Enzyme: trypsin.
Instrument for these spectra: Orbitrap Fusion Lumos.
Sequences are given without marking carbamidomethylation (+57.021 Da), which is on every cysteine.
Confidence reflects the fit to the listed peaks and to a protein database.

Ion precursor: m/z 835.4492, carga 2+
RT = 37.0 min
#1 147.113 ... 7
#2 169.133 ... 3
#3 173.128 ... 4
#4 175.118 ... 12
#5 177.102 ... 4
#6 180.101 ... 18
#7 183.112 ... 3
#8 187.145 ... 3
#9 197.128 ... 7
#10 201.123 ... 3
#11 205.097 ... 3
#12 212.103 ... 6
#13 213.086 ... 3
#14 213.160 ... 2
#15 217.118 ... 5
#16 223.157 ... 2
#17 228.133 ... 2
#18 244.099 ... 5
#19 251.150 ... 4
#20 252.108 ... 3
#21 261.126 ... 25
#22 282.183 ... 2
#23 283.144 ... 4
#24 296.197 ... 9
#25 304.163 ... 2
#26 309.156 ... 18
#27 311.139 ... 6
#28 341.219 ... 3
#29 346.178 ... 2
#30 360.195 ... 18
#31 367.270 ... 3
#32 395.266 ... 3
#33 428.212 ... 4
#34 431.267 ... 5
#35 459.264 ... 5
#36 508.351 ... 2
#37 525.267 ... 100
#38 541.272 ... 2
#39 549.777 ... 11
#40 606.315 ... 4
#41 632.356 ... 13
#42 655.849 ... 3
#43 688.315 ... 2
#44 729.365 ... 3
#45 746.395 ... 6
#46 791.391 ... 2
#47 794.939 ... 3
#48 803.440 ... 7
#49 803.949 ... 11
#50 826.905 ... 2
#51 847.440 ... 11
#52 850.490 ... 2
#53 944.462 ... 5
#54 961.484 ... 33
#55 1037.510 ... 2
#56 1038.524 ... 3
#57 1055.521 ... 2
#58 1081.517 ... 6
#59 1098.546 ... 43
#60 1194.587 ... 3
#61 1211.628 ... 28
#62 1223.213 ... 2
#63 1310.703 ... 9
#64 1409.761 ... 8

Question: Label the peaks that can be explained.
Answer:
ion	m/z
y1 +R	175.118
y5	632.356
y6 +N	746.395
y7 +T	847.440
y8 +N	961.484
y9 +H	1098.546
y9 2+	549.777
y10 +L	1211.628
y10 2+	606.315
y11 +V	1310.703
y11 2+	655.849
y12 +V	1409.761
b2 +LM(+15.99)	261.126
b3 +V	360.195
b4 +V	459.264
y6-NH3	729.365
y8-NH3	944.462
y9-NH3	1081.517
y10-NH3	1194.587
b2-CH4SO	197.128
b3-CH4SO	296.197
b4-CH4SO	395.266
b5-CH4SO	508.351
a4	431.267
int. NP	212.103
int. VL	213.160
int. LH-CO	223.157
int. LH	251.150
int. HN	252.108
int. M(+15.99)VV	346.178

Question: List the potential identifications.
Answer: {"LM(+15.99)VVLHNTNPNFVR": "99%"}

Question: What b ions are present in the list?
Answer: b2, b3 and b4.

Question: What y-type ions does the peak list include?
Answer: y1, y5, y6, y7, y8, y9, y10, y11 and y12.